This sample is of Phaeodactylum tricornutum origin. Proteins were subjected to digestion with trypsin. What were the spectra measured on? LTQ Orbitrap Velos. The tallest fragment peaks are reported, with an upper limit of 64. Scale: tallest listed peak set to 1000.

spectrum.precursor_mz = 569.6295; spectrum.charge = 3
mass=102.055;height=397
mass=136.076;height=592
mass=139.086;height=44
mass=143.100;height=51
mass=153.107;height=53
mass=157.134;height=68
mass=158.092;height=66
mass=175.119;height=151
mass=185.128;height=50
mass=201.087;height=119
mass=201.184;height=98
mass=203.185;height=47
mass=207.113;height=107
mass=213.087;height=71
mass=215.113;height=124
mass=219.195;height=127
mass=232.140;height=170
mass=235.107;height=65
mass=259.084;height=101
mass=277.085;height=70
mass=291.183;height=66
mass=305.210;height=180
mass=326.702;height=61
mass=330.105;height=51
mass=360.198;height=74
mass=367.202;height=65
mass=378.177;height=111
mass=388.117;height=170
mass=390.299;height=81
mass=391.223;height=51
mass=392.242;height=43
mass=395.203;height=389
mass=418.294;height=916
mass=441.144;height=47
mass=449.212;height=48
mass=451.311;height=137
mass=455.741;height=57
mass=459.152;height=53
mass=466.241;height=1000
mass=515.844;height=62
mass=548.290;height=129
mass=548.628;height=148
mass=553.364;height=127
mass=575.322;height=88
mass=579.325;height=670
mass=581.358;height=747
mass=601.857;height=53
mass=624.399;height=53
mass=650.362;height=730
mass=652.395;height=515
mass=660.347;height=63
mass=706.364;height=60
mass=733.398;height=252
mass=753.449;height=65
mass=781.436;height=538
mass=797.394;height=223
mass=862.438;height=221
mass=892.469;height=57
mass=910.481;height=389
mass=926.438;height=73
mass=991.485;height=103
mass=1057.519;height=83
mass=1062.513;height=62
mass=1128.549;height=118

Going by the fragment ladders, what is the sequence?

The precursor, m/z 569.6295 with charge state 3+, has neutral mass 1705.867 Da.

y ladder, starting at 19.018 for water plus a proton, read from the C-terminus:
y1 175.119: +156.101 = R
y2 232.140: +57.021 = G
y3 395.203: +163.063 = Y
y4 466.241: +71.038 = A
y5 579.325: +113.084 = L/I
y6 650.362: +71.037 = A
y7 797.394: +147.032 = M(+15.99)
y8 926.438: +129.044 = E
From: last y ion; to: whole peptide (MH+); difference: 780.44 = an unresolved gap

Start at 1.007 (a proton) and follow the b series from the N-terminus:
b1 418.294: +417.287 = L/I with the terminal +304.21
b2 581.358: +163.064 = Y
b3 652.395: +71.037 = A
b4 781.436: +129.041 = E
b5 910.481: +129.045 = E
b6 1057.519: +147.038 = M(+15.99)
b7 1128.549: +71.030 = A

It matches [iTRAQ8plex]-LYAEEM[Oxidation]ALAYGR, which is 1705.865 Da by calculation. The steps do not tell L from I, so the letters chosen there are not shown by the ladders.

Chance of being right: 99%
Annotation: 175.119: y1; 232.140: y2; 395.203: y3; 466.241: y4; 579.325: y5; 650.362: y6; 797.394: y7; 926.438: y8; 418.294: b1; 581.358: b2; 652.395: b3; 781.436: b4; 910.481: b5; 1057.519: b6; 1128.549: b7; 158.092: y1-NH3; 215.113: y2-NH3; 378.177: y3-NH3; 449.212: y4-NH3; 733.398: y7-CH4SO; 862.438: y8-CH4SO; 991.485: y9-CH4SO; 1062.513: y10-CH4SO; 892.469: b5-H2O; 390.299: a1; 553.364: a2; 624.399: a3; 157.134: AL-CO internal; 185.128: AL internal; 201.087: AE internal; 207.113: YA-CO internal; 235.107: YA internal; 277.085: EM[Oxidation] internal; 102.055: imm. E; 136.076: imm. Y; 305.210: tag ion